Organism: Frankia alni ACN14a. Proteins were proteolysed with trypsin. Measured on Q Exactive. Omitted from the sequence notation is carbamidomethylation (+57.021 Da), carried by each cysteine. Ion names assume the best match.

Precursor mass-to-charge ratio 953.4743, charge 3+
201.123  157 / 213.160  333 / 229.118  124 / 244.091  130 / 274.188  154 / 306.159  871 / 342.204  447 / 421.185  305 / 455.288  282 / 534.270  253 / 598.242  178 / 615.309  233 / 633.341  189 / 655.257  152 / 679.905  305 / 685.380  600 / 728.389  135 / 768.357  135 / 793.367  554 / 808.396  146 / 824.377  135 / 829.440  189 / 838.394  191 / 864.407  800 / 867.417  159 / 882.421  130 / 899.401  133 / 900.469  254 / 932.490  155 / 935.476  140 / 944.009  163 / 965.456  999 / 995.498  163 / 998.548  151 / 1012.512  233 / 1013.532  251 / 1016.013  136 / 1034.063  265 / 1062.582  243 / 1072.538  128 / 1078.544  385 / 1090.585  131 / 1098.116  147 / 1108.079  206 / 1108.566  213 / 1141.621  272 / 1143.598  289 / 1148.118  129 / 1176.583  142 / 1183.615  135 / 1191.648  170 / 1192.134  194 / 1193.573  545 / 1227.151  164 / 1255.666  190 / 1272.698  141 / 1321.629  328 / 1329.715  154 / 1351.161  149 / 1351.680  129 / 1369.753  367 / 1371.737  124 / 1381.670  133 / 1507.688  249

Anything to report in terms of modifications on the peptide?
No modifications to list.

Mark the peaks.
201.123 -> int(SL); 213.160 -> b2; 229.118 -> int(VE); 244.091 -> int(QD); 306.159 -> y2; 342.204 -> b3; 421.185 -> y3; 455.288 -> b4; 534.270 -> y4; 633.341 -> y5; 793.367 -> y6; 838.394 -> y15²⁺; 864.407 -> y7; 965.456 -> y8; 995.498 -> b10-H2O; 1078.544 -> y9; 1183.615 -> b12; 1193.573 -> y10; 1321.629 -> y11; 1507.688 -> y13

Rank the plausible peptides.
- LVELLDADGSLGPAGEQDLTACVLDMR, 90%

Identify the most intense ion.
The ion y8 gives the peak at m/z 965.456; it corresponds to the last 8 residues (TACVLDMR), charge 1+.